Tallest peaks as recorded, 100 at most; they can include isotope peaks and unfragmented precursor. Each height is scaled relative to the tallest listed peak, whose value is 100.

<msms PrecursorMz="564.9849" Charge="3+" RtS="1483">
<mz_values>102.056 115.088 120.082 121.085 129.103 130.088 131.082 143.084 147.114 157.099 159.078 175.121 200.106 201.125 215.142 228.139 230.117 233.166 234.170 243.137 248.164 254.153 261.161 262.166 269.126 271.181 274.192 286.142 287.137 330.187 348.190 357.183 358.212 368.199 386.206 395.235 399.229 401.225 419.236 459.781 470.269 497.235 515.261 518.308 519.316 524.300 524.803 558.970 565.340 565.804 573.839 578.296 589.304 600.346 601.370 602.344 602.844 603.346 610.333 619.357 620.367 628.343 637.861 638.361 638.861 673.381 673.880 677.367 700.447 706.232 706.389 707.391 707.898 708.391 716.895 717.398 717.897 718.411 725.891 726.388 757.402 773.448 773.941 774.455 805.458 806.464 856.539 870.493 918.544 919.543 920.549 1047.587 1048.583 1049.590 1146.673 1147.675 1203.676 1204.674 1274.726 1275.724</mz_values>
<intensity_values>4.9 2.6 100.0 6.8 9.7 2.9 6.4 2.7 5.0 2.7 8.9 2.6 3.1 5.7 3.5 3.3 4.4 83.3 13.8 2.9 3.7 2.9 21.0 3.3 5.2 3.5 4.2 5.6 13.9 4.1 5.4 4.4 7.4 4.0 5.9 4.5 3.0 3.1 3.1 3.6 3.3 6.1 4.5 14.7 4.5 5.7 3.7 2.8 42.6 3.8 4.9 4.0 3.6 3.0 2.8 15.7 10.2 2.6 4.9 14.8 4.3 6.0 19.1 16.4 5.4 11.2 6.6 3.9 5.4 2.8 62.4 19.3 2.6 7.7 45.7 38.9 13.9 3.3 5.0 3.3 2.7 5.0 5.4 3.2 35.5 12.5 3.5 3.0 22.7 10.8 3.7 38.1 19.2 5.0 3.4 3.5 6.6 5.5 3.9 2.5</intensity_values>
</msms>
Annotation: 147.11: y1 +K, 518.31: y5, 619.36: y6 +T, 706.39: y7 +S, 805.46: y8 +V, 918.54: y9 +L, 459.78: y9²⁺, 1047.59: y10 +E, 524.30: y10²⁺, 1146.67: y11 +V, 573.84: y11²⁺, 1203.68: y12 +G, 602.34: y12²⁺, 1274.73: y13 +A, 637.86: y13²⁺, 673.38: y14²⁺ +A, 716.90: y15²⁺ +S, 773.45: y16²⁺ +L, 261.16: b2 +FL, 348.19: b3 +S, 419.24: b4 +A, 129.10: y1-H2O, 130.09: y1-NH3, 330.19: b3-H2O, 401.23: b4-H2O, 628.34: b7-H2O, 757.40: b8-H2O, 870.49: b9-H2O, 233.17: a2, 115.09: internal-AA-CO, 131.08: internal-SA-CO, 143.08: internal-AA, 157.10: internal-GV, 159.08: internal-SA, 200.11: internal-AAG, 201.13: internal-LS, 215.14: internal-EL-CO, 230.12: internal-SAA, 243.14: internal-EL, 286.14: internal-GVE, 287.14: internal-SAAG, 399.23: internal-GVEL, 102.06: immonium E, 120.08: immonium F, 121.09: immonium F 13C, 234.17: a2 13C, 262.17: b2 13C, 519.32: y5 13C, 524.80: y10²⁺ 13C, 602.84: y12²⁺ 13C, 603.35: y12²⁺ 13C2, 638.36: y13²⁺ 13C, 638.86: y13²⁺ 13C2, 673.88: y14²⁺ 13C, 707.39: y7 13C, 708.39: y7 13C2, 717.40: y15²⁺ 13C, 717.90: y15²⁺ 13C2, 806.46: y8 13C, 919.54: y9 13C, 920.55: y9 13C2, 1048.58: y10 13C, 1049.59: y10 13C2, 1147.68: y11 13C, 1204.67: y12 13C, 1275.72: y13 13C
What it could be:
- FLSAAGVELVSTGGTRK, high, 99%
Modified residues: none; Monoisotopic mass: 1691.9206 Da; Precursor mass error: +7.2 ppm; Protein match: IMP cyclohydrolase (C3Y92_19350, A0A4P6HUU4); Neutral mass: 1691.933 Da; Order taken from the database: G13-R16

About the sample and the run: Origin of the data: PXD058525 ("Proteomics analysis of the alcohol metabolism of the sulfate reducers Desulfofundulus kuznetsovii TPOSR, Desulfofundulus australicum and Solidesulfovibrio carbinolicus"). Sample details: material: cells; genotype: wild type; treatment: electron donor: ethanol; dose: 20 mM; medium: sulfate basal medium with cobalt and vitamin B12; time: mid-exponential phase. Protein digestion was performed with trypsin. Peptides were fragmented with HCD and the spectra were recorded on Orbitrap Exploris 480.